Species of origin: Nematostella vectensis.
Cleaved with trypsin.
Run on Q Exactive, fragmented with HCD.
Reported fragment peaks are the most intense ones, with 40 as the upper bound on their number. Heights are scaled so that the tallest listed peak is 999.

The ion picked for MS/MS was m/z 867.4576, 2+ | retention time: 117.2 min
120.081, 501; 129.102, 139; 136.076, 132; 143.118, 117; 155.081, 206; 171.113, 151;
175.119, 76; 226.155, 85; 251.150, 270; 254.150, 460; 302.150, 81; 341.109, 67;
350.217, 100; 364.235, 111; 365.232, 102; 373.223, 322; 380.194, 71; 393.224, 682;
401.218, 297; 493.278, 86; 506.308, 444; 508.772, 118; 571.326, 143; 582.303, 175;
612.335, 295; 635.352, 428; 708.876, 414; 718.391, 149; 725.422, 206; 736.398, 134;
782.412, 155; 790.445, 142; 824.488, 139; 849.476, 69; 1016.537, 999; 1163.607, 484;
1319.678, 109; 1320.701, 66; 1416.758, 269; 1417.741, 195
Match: AVFPGVFPEGSILSASR (highly likely, 90%)
PTMs: none; Precursor error: -8.2 ppm; Matched intensity: 54%; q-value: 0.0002; Organism: Nematostella vectensis
Interpreted peaks:
175.119  y1
790.445  y8
1016.537  y10
508.772  y10^2+
1163.607  y11
582.303  y11^2+
1416.758  y14
708.876  y14^2+
782.412  y15^2+
171.113  b2
571.326  b6
718.391  b7
143.118  a2
155.081  int(PG)
254.150  int(PGV)
302.150  int(FPG)
401.218  int(VFPG)
120.081  immonium F